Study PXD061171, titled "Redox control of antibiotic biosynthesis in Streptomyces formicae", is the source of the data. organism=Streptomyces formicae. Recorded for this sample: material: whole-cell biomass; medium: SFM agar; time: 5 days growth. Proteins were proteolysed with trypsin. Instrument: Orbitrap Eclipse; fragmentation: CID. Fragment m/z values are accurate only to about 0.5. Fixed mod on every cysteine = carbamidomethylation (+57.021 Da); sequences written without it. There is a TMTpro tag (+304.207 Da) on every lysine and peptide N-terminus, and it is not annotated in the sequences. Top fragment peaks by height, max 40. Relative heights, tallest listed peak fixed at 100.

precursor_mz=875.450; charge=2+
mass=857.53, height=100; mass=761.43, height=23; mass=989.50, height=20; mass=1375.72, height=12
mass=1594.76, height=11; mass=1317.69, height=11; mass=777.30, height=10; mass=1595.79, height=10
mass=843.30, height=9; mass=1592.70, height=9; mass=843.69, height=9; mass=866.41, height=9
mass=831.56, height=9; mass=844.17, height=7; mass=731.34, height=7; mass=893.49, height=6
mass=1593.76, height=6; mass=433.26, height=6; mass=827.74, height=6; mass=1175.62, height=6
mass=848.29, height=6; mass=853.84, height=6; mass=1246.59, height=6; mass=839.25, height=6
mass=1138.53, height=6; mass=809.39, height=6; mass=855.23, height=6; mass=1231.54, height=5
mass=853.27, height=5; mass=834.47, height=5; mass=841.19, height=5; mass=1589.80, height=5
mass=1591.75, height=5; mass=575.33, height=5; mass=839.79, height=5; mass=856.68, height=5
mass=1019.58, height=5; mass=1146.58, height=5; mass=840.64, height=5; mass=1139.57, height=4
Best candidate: QAAADLGVTEDEAR (prob. 90%)
PTMs: only the fixed ones | Molecular formula: C66[13C]7H121N19[15N]2O28 | Bonds covered: 5 of 13 | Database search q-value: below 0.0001 | Protein match: RNA polymerase sigma-70 region 2 domain-containing protein (KY5_3553, A0A291QA43) | Location: 150-163 | Protein's organism: Streptomyces formicae | Observed mass: 1748.885 Da | Order not fixed by the main ion series: A4-D5, L6-D11, E12-R14
Assigned peaks:
433.26 b1
575.33 b3
761.43 b5
857.53 b6-NH3
866.41 precursor-H2O++
989.50 y9
1175.62 y11
1246.59 y12
1317.69 y13
1375.72 b11